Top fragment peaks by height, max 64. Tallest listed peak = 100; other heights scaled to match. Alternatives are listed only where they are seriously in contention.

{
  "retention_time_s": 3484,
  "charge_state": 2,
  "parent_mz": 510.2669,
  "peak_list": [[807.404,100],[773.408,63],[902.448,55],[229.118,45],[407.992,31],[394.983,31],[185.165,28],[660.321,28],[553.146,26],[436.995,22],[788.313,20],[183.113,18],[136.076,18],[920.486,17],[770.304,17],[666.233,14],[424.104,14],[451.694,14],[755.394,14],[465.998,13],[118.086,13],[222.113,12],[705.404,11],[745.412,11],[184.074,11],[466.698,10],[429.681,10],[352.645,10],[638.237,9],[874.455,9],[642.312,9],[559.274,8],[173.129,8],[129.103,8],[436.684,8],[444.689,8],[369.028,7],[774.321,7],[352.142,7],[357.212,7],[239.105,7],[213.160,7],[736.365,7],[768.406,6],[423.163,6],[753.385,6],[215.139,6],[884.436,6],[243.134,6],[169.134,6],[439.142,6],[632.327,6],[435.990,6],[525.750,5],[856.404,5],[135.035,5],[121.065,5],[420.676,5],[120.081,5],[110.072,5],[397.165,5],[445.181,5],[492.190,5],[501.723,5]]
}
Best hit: KLDSDTLEV
Confidence: 99%
Modified residues: none | Elemental formula: C43H74N10O18 | Mass error: +1.0 ppm | Explained intensity: 30% | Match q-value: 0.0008 | From protein: Stromelysin-1 (MMP3, P08254) | Protein positions: 78-86 | Protein's organism: Homo sapiens | Residues the ladder does not order: K1-D3, S4-D5
What each peak is:
y1	118.086
y2-H2O	229.118
b3	357.212
b5	559.274
a6	632.327
b6-H2O	642.312
b6	660.321
a7	745.412
b7-H2O	755.394
b7	773.408
a8	874.455
b8-H2O	884.436
b8	902.448

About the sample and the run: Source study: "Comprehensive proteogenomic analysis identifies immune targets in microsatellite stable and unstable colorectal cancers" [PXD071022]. The sample was taken from Homo sapiens. Sample details: material: primary tumor tissue (rectum); clinical group: rectum adenocarcinoma; extract: HLA class I peptides (W6/32 immunoprecipitation). Data were acquired on peptides that had not been treated with a protease. The instrument was Orbitrap Ascend.